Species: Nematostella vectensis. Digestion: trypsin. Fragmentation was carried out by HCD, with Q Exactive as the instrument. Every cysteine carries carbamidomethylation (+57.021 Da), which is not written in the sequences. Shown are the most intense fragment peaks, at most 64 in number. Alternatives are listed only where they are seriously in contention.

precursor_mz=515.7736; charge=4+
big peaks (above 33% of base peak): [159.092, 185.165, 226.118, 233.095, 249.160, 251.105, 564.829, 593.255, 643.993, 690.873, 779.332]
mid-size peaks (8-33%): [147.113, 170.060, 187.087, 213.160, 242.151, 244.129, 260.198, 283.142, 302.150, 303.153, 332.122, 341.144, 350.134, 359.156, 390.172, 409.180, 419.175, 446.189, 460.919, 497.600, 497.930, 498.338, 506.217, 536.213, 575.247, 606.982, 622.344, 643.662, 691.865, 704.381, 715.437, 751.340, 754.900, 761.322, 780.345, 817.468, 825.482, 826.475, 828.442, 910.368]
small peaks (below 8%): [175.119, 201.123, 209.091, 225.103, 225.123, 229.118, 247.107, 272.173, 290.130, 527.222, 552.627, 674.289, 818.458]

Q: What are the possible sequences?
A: LQYFQHDFRPTELLPR (0.99)

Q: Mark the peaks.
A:
175.119	y1
272.173	y2
498.338	y4
825.482	y7
564.829	y9++
622.344	y10++
690.873	y11++
460.919	y11+++
754.900	y12++
828.442	y13++
552.627	y13+++
606.982	y14+++
242.151	b2
225.123	b2-NH3

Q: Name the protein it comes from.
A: Caspase recruitment domain-containing protein (NEMVEDRAFT_v1g203090, A7RWA1), residues 13 to 28 (other genes whose proteins hold it: 1).